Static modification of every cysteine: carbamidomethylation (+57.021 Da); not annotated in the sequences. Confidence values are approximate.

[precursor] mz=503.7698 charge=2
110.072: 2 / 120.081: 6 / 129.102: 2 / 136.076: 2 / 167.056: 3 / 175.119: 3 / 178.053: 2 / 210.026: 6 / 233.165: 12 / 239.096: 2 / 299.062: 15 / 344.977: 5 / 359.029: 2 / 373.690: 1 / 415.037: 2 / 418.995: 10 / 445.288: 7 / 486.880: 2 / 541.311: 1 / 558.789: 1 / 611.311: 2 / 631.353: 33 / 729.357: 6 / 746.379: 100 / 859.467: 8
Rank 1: FLDGVAASAR (very likely)
Formula: C44H71N13O14
Calculated monoisotopic mass: 1005.5243 Da
Matched intensity: 72%
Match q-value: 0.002
Source protein: Uncharacterized protein (CHLRE_01g026300v5, A0A2K3E6G1)
Position in protein: 1542-1551
Species: Chlamydomonas reinhardtii
Observed mass: 1005.525 Da
Order not fixed by the main ion series: G4-A9
Peak labels: 120.081 (Imm-F) | 175.119 (y1) | 233.165 (a2) | 373.690 (y8++) | 631.353 (y7) | 729.357 (y8-NH3) | 746.379 (y8) | 859.467 (y9)

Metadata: Sample source (organism): Chlamydomonas reinhardtii. Lipid droplets were isolated from nitrogen-starved Chlamydomonas reinhardtii wild type and two abhd1 insertional knockout mutants. Label-free proteomics compares the LD protein composition between the mutants and wild type, with three replicates each. Sample conditions: material: isolated lipid droplets; treatment: nitrogen starvation; genotype: abhd1-2 knockout. Protease used: trypsin. Spectra were acquired on Q Exactive HF.